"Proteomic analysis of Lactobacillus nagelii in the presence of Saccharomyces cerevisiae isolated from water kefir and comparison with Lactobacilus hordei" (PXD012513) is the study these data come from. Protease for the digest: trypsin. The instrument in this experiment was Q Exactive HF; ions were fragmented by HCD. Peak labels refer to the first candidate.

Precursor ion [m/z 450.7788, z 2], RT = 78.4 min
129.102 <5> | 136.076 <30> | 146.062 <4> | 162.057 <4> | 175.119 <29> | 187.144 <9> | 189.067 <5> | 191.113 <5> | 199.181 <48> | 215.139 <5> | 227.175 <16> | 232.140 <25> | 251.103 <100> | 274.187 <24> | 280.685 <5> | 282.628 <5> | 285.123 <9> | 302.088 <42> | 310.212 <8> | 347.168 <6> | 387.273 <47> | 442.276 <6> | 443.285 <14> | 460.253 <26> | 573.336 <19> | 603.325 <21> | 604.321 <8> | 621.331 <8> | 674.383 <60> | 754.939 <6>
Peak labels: y1 175.119; y2 232.140; y3 347.168; y4 460.253; y5 573.336; y6 674.383; b2 227.175; b3-H2O 310.212; a2 199.181
Potential peptides:
* LLTILDGR (very strong, 99%)
Mods: none
Chemical formula: C40H73N11O12
Calculated monoisotopic mass: 899.5440 Da
Bonds covered: 6 of 7
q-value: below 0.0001
Protein's organism: Liquorilactobacillus hordei